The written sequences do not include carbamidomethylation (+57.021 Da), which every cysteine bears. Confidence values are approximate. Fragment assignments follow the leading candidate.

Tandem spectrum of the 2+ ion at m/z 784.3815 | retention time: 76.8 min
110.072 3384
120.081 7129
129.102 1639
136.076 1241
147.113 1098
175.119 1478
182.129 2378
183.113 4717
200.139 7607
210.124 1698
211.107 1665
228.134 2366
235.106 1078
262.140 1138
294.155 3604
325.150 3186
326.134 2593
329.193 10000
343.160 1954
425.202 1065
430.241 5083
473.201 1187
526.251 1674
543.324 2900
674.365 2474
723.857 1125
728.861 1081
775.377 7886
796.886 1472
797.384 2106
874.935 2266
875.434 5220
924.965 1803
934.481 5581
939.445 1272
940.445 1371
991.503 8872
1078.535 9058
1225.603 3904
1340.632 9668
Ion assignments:
- 175.119: y1
- 329.193: y3
- 430.241: y4
- 543.324: y5
- 674.365: y6
- 934.481: y8
- 991.503: y9
- 1078.535: y10
- 1225.603: y11
- 1340.632: y12
- 228.134: b2
- 343.160: b3
- 210.124: b2-18
- 211.107: b2-17
- 325.150: b3-18
- 326.134: b3-17
- 473.201: b4-17
- 200.139: a2
- 775.377: precursor-18(2+)
- 235.106: internal-FS
- 120.081: imm. F
- 136.076: imm. Y
Putative peptide: QVDFSGPYMLTPGR, probability 0.99
PTMs: none
Formula: C70H106N18O21S
Calculated monoisotopic mass: 1566.7501 Da
Precursor error: -1.0 ppm
Neutral mass: 1566.748 Da

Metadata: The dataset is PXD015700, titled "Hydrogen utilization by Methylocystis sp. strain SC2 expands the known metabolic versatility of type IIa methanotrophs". This one is from Methylocystis hydrogenophila. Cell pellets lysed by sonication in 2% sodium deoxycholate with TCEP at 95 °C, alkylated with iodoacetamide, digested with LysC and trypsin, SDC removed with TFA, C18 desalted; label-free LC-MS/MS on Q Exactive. Digested with trypsin. Data were collected on Q Exactive.